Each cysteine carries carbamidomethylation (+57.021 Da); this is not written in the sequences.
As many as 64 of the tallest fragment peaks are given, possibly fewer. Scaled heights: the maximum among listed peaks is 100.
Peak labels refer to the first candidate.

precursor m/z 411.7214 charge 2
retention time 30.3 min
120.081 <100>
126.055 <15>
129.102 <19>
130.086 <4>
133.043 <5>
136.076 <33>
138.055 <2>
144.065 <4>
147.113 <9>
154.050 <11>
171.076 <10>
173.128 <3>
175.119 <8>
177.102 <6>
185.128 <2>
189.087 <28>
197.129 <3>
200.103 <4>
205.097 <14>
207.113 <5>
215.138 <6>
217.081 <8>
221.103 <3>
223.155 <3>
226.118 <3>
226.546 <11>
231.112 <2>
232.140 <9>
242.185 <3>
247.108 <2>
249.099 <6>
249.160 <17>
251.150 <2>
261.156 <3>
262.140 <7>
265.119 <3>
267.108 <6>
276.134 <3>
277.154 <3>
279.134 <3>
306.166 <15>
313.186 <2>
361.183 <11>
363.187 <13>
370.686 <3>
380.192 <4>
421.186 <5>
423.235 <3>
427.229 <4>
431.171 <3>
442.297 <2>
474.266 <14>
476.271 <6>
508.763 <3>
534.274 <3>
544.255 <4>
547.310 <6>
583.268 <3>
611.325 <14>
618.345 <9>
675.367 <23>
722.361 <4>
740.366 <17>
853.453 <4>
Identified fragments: y(1) +K = 147.11, y(2) +D = 262.14, y(3) +T = 363.19, y(4) +L = 476.27, y(5) +A = 547.31, y(6) +A = 618.35, y(7) +G = 675.37, b(2) +FG = 205.10, b(3) +A = 276.13, y(1)-H2O = 129.10, y(1)-NH3 = 130.09, a(2) = 177.10, int. GAA = 200.10, int. GAAL = 313.19, imm F = 120.08
Potential peptides:
- FGAALTDK, very strong, 99%
Modified residues: none; Chemical formula: C37H59N9O12; Theoretical neutral mass: 821.4283 Da; Mass error: -0.1 ppm; Matched intensity: 40%; Cleavages seen: 7 of 7; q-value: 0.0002; Source protein: 2-oxoacid:ferredoxin oxidoreductase, gamma subunit (Ferpe_1136, H9UCJ4); Protein positions: 174-181; Precursor neutral mass: 821.428 Da
Another precursor seems to contribute: SEYIEHIEGR (3+, m/z 411.53): y(1) = 175.12, b(2) = 217.08, y(2) = 232.14, y(3) = 361.18, y(4) = 474.27, y(5) = 611.33, y(6) = 740.37, y(7) = 853.45

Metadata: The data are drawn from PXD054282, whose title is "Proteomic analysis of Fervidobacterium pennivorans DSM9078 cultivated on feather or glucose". Origin (species): Fervidobacterium pennivorans DSM 9078. The sample: strain: DSM 9078; genome: CP003260. Peptides were produced with trypsin as the protease. Spectra from Orbitrap Exploris 480.